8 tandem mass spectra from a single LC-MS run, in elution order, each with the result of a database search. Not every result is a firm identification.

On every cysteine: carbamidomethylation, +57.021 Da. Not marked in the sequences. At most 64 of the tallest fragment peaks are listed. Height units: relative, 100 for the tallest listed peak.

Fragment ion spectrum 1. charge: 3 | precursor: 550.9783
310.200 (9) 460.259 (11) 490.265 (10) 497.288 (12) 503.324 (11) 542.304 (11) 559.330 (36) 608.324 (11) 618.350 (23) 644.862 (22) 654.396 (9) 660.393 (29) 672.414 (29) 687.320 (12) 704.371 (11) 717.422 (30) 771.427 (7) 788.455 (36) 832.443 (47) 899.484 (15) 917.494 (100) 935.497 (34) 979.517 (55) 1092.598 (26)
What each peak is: b8^2 at 490.265, y5-NH3 at 542.304, y5 at 559.330, y6 at 672.414, b12^2 at 704.371, b8 at 979.517, b9 at 1092.598
Plausible peptides: {"ISFTHHQKLAPFKP": "60%"}

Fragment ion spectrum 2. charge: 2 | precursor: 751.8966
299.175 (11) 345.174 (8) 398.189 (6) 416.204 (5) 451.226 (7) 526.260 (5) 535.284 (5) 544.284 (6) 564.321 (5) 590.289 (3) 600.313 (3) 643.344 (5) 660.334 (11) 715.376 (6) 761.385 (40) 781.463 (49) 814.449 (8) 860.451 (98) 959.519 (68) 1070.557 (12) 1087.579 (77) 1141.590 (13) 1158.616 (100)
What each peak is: internal-VAQ at 299.175, b4 at 345.174, b6-H2O at 526.260, y9-H2O^2 at 535.284, b7 at 643.344, y5 at 660.334, y6 at 761.385, y7 at 860.451, y8 at 959.519, y9-NH3 at 1070.557, y9 at 1087.579, y10-NH3 at 1141.590, y10 at 1158.616
Plausible peptides: {"ASSVAQVVTS[+27.9949]LQER": "35%"}

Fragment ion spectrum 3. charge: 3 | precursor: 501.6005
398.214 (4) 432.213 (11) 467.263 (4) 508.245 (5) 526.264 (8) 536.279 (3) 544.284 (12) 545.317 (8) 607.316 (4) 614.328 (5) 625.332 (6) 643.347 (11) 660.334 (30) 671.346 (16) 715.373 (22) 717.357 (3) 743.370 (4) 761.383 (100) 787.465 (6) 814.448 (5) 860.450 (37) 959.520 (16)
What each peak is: b6-H2O at 526.264, b7-H2O at 625.332, b7 at 643.347, y5 at 660.334, y6-H2O at 743.370, y6 at 761.383, y7 at 860.450, y8 at 959.520
Plausible peptides: {"ASSVAQVVTS[+27.9949]LQER": "40%"}

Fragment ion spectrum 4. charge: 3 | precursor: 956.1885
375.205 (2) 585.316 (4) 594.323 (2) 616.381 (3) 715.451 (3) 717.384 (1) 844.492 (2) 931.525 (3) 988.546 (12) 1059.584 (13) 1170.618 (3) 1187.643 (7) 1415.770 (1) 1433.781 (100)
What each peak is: y11-H2O^2 at 585.316, y11^2 at 594.323, y10 at 1059.584, y11-NH3 at 1170.618, y11 at 1187.643
Plausible peptides: {"MLNLPGVVHTLVRTM[+15.9949]QVSPELSGRSK isolated at M+1": "30%"}

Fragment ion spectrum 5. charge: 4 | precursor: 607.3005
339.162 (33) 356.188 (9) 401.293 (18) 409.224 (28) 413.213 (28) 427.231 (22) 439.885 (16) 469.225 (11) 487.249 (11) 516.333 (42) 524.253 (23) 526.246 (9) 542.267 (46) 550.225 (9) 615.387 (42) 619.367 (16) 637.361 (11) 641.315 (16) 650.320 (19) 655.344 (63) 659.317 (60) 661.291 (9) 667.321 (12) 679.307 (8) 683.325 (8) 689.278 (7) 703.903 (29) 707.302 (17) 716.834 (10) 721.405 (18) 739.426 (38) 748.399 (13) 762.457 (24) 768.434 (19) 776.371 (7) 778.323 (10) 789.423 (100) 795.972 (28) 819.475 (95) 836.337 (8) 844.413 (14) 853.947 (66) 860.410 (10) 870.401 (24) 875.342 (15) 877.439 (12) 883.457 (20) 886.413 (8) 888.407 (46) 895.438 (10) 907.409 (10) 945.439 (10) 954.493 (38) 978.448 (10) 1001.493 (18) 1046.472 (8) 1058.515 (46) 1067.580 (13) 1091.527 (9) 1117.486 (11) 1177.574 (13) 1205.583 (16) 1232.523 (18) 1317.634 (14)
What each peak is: b3-NH3 at 339.162, b3 at 356.188, b4-H2O at 409.224, y3 at 413.213, b4 at 427.231, y11^3 at 439.885, y4-H2O at 524.253, y4 at 542.267, b6-H2O at 619.367, b6 at 637.361, y11-H2O^2 at 650.320, y5 at 655.344, y11^2 at 659.317, y17^3 at 667.321, internal-PLEEVD at 683.325, y12^2 at 716.834, b7-H2O at 748.399, y6 at 768.434, b8-H2O at 877.439, y7 at 883.457, y15-H2O^2 at 886.413, b8 at 895.438, y8 at 954.493, y9 at 1067.580, b10-H2O at 1091.527, y11 at 1317.634
Plausible peptides: {"QLNAPLEEVDPEIADIIEHEK plus an aluminium ion in place of three protons (+23.958 Da), site not determined": "90%"}

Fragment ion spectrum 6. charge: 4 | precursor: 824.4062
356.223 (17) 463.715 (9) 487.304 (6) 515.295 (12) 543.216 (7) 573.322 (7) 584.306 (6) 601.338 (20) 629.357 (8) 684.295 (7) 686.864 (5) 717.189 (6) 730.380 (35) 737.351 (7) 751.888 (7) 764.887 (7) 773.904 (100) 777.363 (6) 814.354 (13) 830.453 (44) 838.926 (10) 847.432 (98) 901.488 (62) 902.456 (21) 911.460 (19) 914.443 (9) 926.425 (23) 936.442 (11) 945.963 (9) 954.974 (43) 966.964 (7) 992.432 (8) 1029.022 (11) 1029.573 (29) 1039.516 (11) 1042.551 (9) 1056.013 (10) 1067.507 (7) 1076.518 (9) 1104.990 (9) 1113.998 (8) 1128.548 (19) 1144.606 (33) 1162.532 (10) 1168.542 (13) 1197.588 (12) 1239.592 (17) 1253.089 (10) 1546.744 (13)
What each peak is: b3 at 356.223, y4 at 487.304, y9^2 at 515.295, y5-NH3 at 584.306, y5 at 601.338, y11^2 at 629.357, y12^2 at 686.864, y13^2 at 730.380, y14-H2O^2 at 764.887, y14^2 at 773.904, y7 at 830.453, y15-NH3^2 at 838.926, y15^2 at 847.432, y8 at 901.488, y16-H2O^2 at 902.456, y16^2 at 911.460, b8 at 926.425, y17-H2O^2 at 945.963, y17^2 at 954.974, y9 at 1029.573, b9 at 1039.516, y20^2 at 1128.548, y10 at 1144.606, b10 at 1168.542, b11 at 1239.592, y22-NH3^2 at 1253.089
Plausible peptides: {"LELAQFAELEAFSQFSSDLDKATQNQLAR + an aluminium ion in place of three protons (+23.958 Da) (site open)": "90%"}

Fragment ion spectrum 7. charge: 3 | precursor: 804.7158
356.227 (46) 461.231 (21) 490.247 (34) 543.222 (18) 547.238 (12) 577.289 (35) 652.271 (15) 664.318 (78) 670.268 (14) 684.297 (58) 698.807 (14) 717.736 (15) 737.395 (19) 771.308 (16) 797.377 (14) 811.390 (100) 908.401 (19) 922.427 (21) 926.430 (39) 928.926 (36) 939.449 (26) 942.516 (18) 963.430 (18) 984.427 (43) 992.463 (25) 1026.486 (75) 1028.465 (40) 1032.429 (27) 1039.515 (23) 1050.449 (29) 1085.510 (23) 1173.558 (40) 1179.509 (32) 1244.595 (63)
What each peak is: y8-H2O^2 at 461.231, y5 at 577.289, y6 at 664.318, y7 at 811.390, y8-NH3 at 922.427, b8 at 926.430, y8 at 939.449, y9 at 1026.486, b9 at 1039.515, y19^2 at 1085.510, y10 at 1173.558, y11 at 1244.595
Plausible peptides: {"LELAQFAELEAFSQFSSDLDK with an aluminium ion in place of three protons (+23.958 Da); the site is not settled": "90%"}

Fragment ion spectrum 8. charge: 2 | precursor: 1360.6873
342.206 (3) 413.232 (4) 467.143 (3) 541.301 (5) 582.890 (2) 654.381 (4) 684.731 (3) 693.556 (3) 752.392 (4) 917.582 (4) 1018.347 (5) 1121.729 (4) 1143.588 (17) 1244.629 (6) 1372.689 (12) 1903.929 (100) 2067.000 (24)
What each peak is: b3 at 342.206, b4 at 413.232, b5 at 541.301, b6 at 654.381, y6 at 752.392, y9 at 1143.588, y10 at 1244.629, y12 at 1372.689, y17 at 1903.929, y18 at 2067.000
Plausible peptides: {"DLLAQLYPSFAEGATPFFTLNW[+3.9949]SK": "35%"}

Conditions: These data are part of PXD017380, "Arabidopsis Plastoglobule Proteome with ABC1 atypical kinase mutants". The sample originates from Arabidopsis thaliana. Sample details: strain: Col-0; time: 2.5 weeks growth; medium: soil, 16 hour photoperiod. Cleaved with trypsin. Mass spectrometer: Q Exactive.